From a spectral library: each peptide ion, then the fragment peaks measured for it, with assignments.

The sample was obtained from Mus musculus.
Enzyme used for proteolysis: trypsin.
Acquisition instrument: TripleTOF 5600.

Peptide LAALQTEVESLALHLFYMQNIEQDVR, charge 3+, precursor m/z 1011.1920
* 110.071 -> 290 [immonium H]
* 143.121 -> 103
* 157.132 -> 251 [a2]
* 175.122 -> 193 [y1]
* 185.127 -> 444 [b2]
* 223.159 -> 156
* 231.098 -> 155
* 242.150 -> 251
* 243.120 -> 105
* 251.146 -> 233
* 253.195 -> 102
* 256.165 -> 712 [b3]
* 274.188 -> 999 [y2]
* 283.150 -> 117
* 298.148 -> 117
* 312.151 -> 155
* 322.180 -> 200
* 324.117 -> 175
* 330.174 -> 156
* 341.145 -> 117
* 341.253 -> 244 [a4]
* 364.215 -> 136
* 369.257 -> 135 [b4]
* 380.210 -> 122 [y6 2+]
* 383.192 -> 117
* 384.218 -> 103
* 395.193 -> 161
* 398.224 -> 102
* 414.223 -> 155
* 423.178 -> 117
* 428.188 -> 141
* 441.205 -> 136
* 454.250 -> 136
* 459.208 -> 136 [internal TEVE]
* 494.316 -> 117
* 502.272 -> 108
* 517.267 -> 252 [y4]
* 525.276 -> 108
* 526.242 -> 117
* 570.242 -> 108 [internal FYMQ]
* 597.283 -> 122
* 606.318 -> 127
* 629.310 -> 136
* 646.318 -> 212 [y5]
* 692.321 -> 122
* 730.366 -> 136
* 742.390 -> 117
* 751.383 -> 108
* 752.360 -> 142
* 873.439 -> 214 [y7]
* 879.473 -> 113
* 953.492 -> 180
* 980.499 -> 175
* 1001.484 -> 117 [y8]
* 1132.508 -> 231
* 1132.561 -> 160 [y9]
* 1295.570 -> 432
* 1295.613 -> 136 [y10]
* 1295.663 -> 136
* 1442.607 -> 155
* 1442.659 -> 385 [y11]
* 1442.693 -> 289
* 1442.740 -> 156
* 1443.644 -> 175
Match confidence: 99%

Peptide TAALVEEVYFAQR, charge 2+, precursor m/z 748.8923
* 101.074 -> 166
* 102.056 -> 187 [immonium E]
* 110.073 -> 192
* 120.081 -> 246 [immonium F]
* 129.104 -> 521
* 136.076 -> 529 [immonium Y]
* 173.093 -> 587 [b2]
* 175.118 -> 430 [y1]
* 199.111 -> 216
* 201.126 -> 246
* 213.157 -> 178
* 227.102 -> 190
* 229.122 -> 243
* 239.162 -> 220
* 240.096 -> 164
* 240.141 -> 277
* 244.128 -> 807 [b3]
* 244.139 -> 251
* 253.174 -> 181
* 258.097 -> 193
* 274.190 -> 248
* 292.133 -> 204
* 301.191 -> 219
* 311.141 -> 192
* 340.154 -> 220 [internal VEE-H2O]
* 357.215 -> 417 [b4]
* 358.162 -> 246 [internal VEE]
* 374.214 -> 348 [y3]
* 383.162 -> 168
* 403.169 -> 175
* 404.192 -> 242
* 426.230 -> 164
* 473.223 -> 197
* 504.229 -> 167
* 521.286 -> 302 [y4]
* 562.267 -> 387 [y9-NH3 2+]
* 570.251 -> 205
* 674.276 -> 167
* 684.354 -> 302 [y5]
* 754.308 -> 187
* 761.353 -> 194
* 783.403 -> 237
* 783.424 -> 331 [y6]
* 813.435 -> 171 [b8]
* 848.462 -> 219
* 912.430 -> 272
* 912.462 -> 470 [y7]
* 920.422 -> 254
* 961.475 -> 175
* 975.362 -> 194
* 1005.405 -> 167
* 1006.421 -> 259
* 1041.457 -> 250
* 1041.480 -> 609
* 1041.507 -> 999 [y8]
* 1041.549 -> 307
* 1044.623 -> 241
* 1057.468 -> 167
* 1102.473 -> 350
* 1140.546 -> 529
* 1140.584 -> 558 [y9]
* 1140.635 -> 166
* 1253.669 -> 248 [y10]
* 1452.770 -> 234
Match confidence: 99%

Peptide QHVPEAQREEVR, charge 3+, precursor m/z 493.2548
* 110.073 -> 261 [immonium H]
* 116.071 -> 79
* 129.098 -> 89
* 158.093 -> 129 [y1-NH3]
* 175.117 -> 195 [y1]
* 176.081 -> 151
* 198.085 -> 129
* 199.106 -> 161
* 200.102 -> 85 [internal AQ]
* 210.106 -> 96
* 220.116 -> 408
* 221.102 -> 772
* 226.123 -> 112
* 227.104 -> 179
* 241.130 -> 96
* 248.115 -> 621 [b2-H2O]
* 249.098 -> 999 [b2-NH3]
* 267.136 -> 83
* 274.183 -> 246 [y2]
* 274.199 -> 129
* 298.136 -> 132 [internal PEA]
* 315.157 -> 99
* 339.172 -> 63
* 347.180 -> 151 [b3-H2O]
* 348.167 -> 95 [b3-NH3]
* 386.194 -> 63 [y3-NH3]
* 398.168 -> 98
* 403.232 -> 105 [y3]
* 425.209 -> 63
* 430.239 -> 126
* 444.245 -> 129 [y7 2+]
* 487.252 -> 103 [parent-H2O 3+]
* 509.194 -> 82
* 514.258 -> 98 [y4-H2O]
* 532.266 -> 98 [y4]
* 548.779 -> 82 [y9-NH3 2+]
* 557.282 -> 343 [y9 2+]
* 557.314 -> 162
* 579.264 -> 67
* 597.272 -> 79
* 606.822 -> 194 [y10 2+]
* 614.280 -> 80
* 630.287 -> 69
* 654.314 -> 89
* 656.339 -> 96
* 683.337 -> 65
* 739.373 -> 52 [parent 2+]
* 749.329 -> 52
* 782.376 -> 111
* 795.383 -> 96
* 799.389 -> 68 [y6-NH3]
* 812.389 -> 262
* 827.407 -> 112
* 827.455 -> 63
* 840.366 -> 261
* 840.406 -> 162
* 870.431 -> 229 [y7-NH3]
* 870.491 -> 79
* 911.453 -> 96
* 938.466 -> 52
* 939.457 -> 118
* 956.466 -> 128
* 999.456 -> 163
* 1076.516 -> 67
Match confidence: 99%

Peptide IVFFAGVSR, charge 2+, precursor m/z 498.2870
* 110.076 -> 59
* 116.072 -> 66
* 120.083 -> 220 [immonium F]
* 129.106 -> 85
* 175.120 -> 85 [y1]
* 185.163 -> 221 [a2]
* 185.178 -> 64
* 187.145 -> 66
* 202.119 -> 53
* 213.161 -> 137 [b2]
* 219.117 -> 63
* 219.156 -> 64
* 244.133 -> 53
* 245.116 -> 74
* 245.128 -> 147 [y2-NH3]
* 267.148 -> 231 [internal FF-CO]
* 276.138 -> 116
* 295.145 -> 98 [internal FF]
* 315.206 -> 37
* 321.198 -> 42
* 329.200 -> 37
* 347.209 -> 84
* 366.183 -> 42 [internal FFA]
* 375.201 -> 53 [internal FAGV]
* 383.203 -> 37 [y7-H2O 2+]
* 395.213 -> 64
* 401.218 -> 85 [y4-NH3]
* 418.240 -> 137 [y4]
* 423.203 -> 84 [internal FFAG]
* 472.253 -> 53 [y5-NH3]
* 489.258 -> 116
* 489.286 -> 252 [y5]
* 494.269 -> 42
* 503.307 -> 32
* 504.145 -> 21
* 520.323 -> 21
* 522.270 -> 64
* 550.323 -> 21
* 618.328 -> 21 [y6-H2O]
* 621.359 -> 24
* 632.297 -> 21
* 636.318 -> 74
* 636.340 -> 158 [y6]
* 636.365 -> 105
* 706.368 -> 21
* 741.399 -> 24
* 752.265 -> 21
* 765.412 -> 53 [y7-H2O]
* 783.416 -> 999 [y7]
* 882.470 -> 116 [y8]
* 882.506 -> 74
Match confidence: 99%

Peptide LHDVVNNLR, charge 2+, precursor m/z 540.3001
* 110.072 -> 446 [immonium H]
* 124.040 -> 153
* 127.088 -> 148
* 129.102 -> 129
* 131.083 -> 205
* 136.082 -> 128
* 155.082 -> 119
* 158.093 -> 179 [y1-NH3]
* 175.120 -> 153 [y1]
* 202.120 -> 320
* 212.106 -> 217
* 214.117 -> 166
* 215.104 -> 128
* 215.141 -> 259
* 226.120 -> 128
* 230.114 -> 298
* 234.127 -> 396
* 243.135 -> 294
* 251.150 -> 557 [b2]
* 253.096 -> 320
* 301.186 -> 115
* 314.159 -> 102
* 322.189 -> 160
* 328.156 -> 106
* 331.117 -> 205
* 332.171 -> 141
* 334.161 -> 115
* 343.178 -> 115
* 352.161 -> 113 [internal HDV]
* 365.196 -> 106
* 388.193 -> 199 [b7-NH3 2+]
* 410.230 -> 118
* 412.216 -> 115
* 439.218 -> 106
* 465.217 -> 102
* 476.219 -> 93
* 483.761 -> 166 [y8 2+]
* 510.225 -> 128
* 516.263 -> 102
* 516.299 -> 102
* 522.767 -> 103
* 533.285 -> 141
* 588.351 -> 102
* 602.310 -> 115
* 615.356 -> 231 [y5]
* 632.335 -> 192
* 632.359 -> 230
* 674.313 -> 128
* 679.331 -> 141
* 714.401 -> 153
* 714.434 -> 524 [y6]
* 738.343 -> 128
* 745.396 -> 93
* 745.437 -> 396
* 745.474 -> 115
* 773.388 -> 179
* 812.423 -> 96 [y7-NH3]
* 816.460 -> 179
* 829.411 -> 102
* 829.445 -> 999 [y7]
* 829.483 -> 320
* 837.394 -> 179
* 902.451 -> 115
* 1101.524 -> 106
Match confidence: 99%